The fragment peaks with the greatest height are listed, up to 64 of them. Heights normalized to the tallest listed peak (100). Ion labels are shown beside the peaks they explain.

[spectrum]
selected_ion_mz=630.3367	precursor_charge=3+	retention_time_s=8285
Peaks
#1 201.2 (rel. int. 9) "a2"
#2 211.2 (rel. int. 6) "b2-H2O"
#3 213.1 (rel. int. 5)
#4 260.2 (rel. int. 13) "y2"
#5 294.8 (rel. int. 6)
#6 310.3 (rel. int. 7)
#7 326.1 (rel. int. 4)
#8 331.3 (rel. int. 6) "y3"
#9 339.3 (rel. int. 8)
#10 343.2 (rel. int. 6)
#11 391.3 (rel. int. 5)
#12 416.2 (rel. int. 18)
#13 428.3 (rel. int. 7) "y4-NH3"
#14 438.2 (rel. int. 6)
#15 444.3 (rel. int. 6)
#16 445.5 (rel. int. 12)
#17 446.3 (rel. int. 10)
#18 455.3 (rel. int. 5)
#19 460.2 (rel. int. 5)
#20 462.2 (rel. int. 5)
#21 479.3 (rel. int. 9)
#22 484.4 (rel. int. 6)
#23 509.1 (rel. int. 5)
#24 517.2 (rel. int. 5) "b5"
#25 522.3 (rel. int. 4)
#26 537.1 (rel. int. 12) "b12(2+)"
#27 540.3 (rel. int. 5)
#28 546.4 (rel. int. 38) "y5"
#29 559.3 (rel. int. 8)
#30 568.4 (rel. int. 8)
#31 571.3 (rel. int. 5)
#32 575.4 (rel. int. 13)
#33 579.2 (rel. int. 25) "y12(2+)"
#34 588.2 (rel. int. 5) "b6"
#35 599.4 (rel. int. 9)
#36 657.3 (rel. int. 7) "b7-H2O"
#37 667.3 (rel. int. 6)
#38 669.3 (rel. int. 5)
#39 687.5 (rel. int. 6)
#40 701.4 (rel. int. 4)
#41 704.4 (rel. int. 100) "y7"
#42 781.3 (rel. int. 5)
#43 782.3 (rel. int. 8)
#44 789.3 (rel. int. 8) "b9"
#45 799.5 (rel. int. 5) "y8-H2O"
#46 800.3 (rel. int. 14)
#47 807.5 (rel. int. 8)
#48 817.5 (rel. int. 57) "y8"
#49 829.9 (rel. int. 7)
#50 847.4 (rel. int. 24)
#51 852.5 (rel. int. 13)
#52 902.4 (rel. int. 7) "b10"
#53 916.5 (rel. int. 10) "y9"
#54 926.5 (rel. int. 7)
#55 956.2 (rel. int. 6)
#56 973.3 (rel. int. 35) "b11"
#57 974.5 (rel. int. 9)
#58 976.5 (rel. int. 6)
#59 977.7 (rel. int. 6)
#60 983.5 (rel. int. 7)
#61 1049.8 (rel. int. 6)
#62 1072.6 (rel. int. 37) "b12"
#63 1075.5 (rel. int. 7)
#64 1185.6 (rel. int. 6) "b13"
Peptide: VEGAC[Carbamidomethyl]ASGGLAVISATNALK
How sure: 99%
Next best: none close
Modifications: carbamidomethylation on C5
Calculated mass: 1887.9724 Da
Precursor mass error: +8.4 ppm
Matched intensity: 55%
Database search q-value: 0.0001
Precursor neutral mass: 1887.988 Da
Order not shown by the fragments: V1-C5, S7-G8, S14-A15, T16-N17, L19-K20

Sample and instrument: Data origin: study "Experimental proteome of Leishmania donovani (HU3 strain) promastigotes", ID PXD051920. This sample is of Leishmania donovani origin. Experimental condition: strain: HU3; material: promastigote cells; time: mid-logarithmic growth phase; medium: RPMI with 10% fetal bovine serum and hemin. Enzymatic digestion was performed using trypsin. Instrument = LTQ Orbitrap Velos. Fragments were measured at unit resolution, so match them within 0.5 m/z.